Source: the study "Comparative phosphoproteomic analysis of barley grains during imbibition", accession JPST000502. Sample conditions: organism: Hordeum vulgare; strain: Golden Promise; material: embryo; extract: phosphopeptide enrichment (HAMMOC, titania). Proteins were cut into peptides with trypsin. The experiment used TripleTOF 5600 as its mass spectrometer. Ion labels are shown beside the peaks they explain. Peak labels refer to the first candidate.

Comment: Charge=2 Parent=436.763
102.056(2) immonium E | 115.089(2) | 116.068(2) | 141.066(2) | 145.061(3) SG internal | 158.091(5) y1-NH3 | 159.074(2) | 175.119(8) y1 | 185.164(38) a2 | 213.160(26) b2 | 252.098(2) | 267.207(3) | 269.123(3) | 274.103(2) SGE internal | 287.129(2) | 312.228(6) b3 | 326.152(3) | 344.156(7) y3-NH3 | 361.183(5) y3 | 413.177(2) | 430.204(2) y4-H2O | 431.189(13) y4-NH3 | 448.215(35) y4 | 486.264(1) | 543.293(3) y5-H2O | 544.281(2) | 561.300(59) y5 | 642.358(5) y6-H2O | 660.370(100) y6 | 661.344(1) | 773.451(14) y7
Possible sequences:
* VLVISGER (secure)
Modified residues: none
Theoretical neutral mass: 871.5127 Da
Cleavages seen: 6 of 7
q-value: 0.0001
Order not fixed by the main ion series: G6-E7